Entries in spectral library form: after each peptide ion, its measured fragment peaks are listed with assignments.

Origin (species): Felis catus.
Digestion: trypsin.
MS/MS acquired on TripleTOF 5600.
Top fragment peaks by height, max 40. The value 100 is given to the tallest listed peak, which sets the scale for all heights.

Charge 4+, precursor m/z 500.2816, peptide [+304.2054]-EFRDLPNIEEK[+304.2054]
102.056 8 E immonium
110.072 14
129.103 12
143.110 12
145.102 12
145.112 9
147.111 9
149.118 7
175.121 8
201.184 42
203.185 18
205.191 15
212.103 13 int. PN
219.195 23
221.196 11
223.200 9
305.212 25 intact tag
362.234 10
376.251 12
434.251 25 b1
451.317 49 y1
562.345 14 y2-H2O
580.359 21 y2
580.379 9
581.341 7
586.420 10
709.406 10 y3
743.390 7
780.468 9
835.403 10
835.430 9 b4-NH3
852.451 86 b4
937.539 11 a5
965.541 28 b5
1062.593 11 b6
1148.646 19
1149.632 8
1176.638 100 b7
1176.645 9
1289.706 7 b8
Probability: 0.99

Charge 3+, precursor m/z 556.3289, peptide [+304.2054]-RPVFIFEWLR
110.075 22
130.066 34
136.077 36
143.107 28
145.107 40
159.092 68 W immonium
169.135 34
175.121 100 y1
201.184 29
205.192 22
261.162 29
272.180 26
305.209 36
305.213 28 intact tag
323.225 23
326.168 21
444.268 34
444.292 56
451.329 29
457.258 26 y3-NH3
459.298 22 b5++
474.290 54 y3
510.293 20
629.449 26 a3
640.407 32 b3-NH3
750.380 30 y5
751.365 24
751.407 32
776.502 29
776.507 35 a4
787.478 24 b4-NH3
804.488 40
804.515 46 b4
863.474 44 y6
1064.656 32 b6
1193.706 48 b7
1194.727 25
1522.776 23
1666.968 88
1667.993 48
Probability: 0.99

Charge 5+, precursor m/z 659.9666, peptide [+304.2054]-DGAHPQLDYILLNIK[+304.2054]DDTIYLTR
110.074 10 H immonium
136.077 22 Y immonium
175.119 12 y1
201.183 13
203.184 9
205.191 10
219.192 7
226.121 22 int. PQ
259.142 7 y2-NH3
305.209 7
343.181 7 b4++
389.257 7 y3
420.237 12 b1
454.230 30 int. PQLD
520.294 7 a3
548.290 20 b3
548.309 10
552.301 10
552.321 12 y4
569.813 12
617.291 7 int. PQLDY
637.336 10
657.340 8
657.371 20
665.399 12 y5
685.320 15
685.346 39 b4
685.370 31
714.907 7 y9++
766.436 17 y6
881.443 7
881.473 11 y7
910.469 23 b6
996.477 14
996.516 11 y8
1138.568 100 b8
1273.623 14
1301.639 60 b9
1414.712 21 b10
1655.942 7 y11
Probability: 0.99